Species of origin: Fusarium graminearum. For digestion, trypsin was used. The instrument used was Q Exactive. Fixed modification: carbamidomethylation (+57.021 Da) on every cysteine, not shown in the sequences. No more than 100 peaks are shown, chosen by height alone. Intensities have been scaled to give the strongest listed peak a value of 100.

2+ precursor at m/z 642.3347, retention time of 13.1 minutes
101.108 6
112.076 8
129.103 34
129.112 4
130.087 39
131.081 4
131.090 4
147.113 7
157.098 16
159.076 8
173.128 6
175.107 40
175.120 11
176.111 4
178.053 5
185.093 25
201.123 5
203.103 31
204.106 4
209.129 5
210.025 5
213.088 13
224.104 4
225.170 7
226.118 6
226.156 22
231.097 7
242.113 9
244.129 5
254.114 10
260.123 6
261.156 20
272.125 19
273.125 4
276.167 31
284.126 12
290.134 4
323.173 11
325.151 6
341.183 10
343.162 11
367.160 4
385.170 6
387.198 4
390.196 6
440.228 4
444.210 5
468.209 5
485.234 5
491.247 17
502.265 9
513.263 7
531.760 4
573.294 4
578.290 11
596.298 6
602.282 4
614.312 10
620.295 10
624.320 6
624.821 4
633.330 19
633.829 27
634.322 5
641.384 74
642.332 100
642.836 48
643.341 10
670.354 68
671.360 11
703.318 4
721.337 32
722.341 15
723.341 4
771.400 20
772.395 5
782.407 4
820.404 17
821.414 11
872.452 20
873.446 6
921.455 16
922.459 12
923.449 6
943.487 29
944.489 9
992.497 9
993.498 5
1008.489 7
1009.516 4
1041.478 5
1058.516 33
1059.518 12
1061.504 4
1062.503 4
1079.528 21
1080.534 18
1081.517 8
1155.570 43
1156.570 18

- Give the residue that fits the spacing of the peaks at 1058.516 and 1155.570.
  Taking the difference yields 97.054, in agreement with proline (P), residue mass 97.053.

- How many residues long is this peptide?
  Residues: 12.

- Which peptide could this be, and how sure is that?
  KPDATTPAPETR
Estimated probability: 99%

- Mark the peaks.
  642.332 -> p 2+, 670.354 -> y6, 642.836 -> p 2+ isotope, 1155.570 -> y11, 175.107 -> internal TT-CO, 1058.516 -> y10, 203.103 -> internal TT, 276.167 -> y2, 943.487 -> y9, 633.829 -> p-NH3 2+, 185.093 -> internal PD-CO, 226.156 -> b2, 771.400 -> y7, 872.452 -> y8, 633.330 -> p-H2O 2+, 1156.570 -> y11 isotope, 213.088 -> internal PD, 1059.518 -> y10 isotope, 284.126 -> internal PDA, 578.290 -> y11 2+, 671.360 -> y6 isotope, 323.173 -> b3-H2O, 175.120 -> y1, 614.312 -> b6, 643.341 -> p 2+ 2nd isotope, 341.183 -> b3, 502.265 -> y4, 944.489 -> y9 isotope, 513.263 -> b5, 1008.489 -> b10, 231.097 -> internal ET, 101.108 -> a1, 385.170 -> internal PDAT, 596.298 -> b6-H2O, 485.234 -> y4-NH3, 209.129 -> b2-NH3, 1041.478 -> y10-NH3, 782.407 -> b8, 573.294 -> y5, 387.198 -> y3-H2O, 129.112 -> R immonium, 440.228 -> b9 2+, 204.106 -> internal TT isotope, 176.111 -> internal TT-CO isotope

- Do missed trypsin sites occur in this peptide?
  None.

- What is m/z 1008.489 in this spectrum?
  The ion b10 accounts for m/z 1008.489: the first 10 residues (KPDATTPAPE), charge 1+.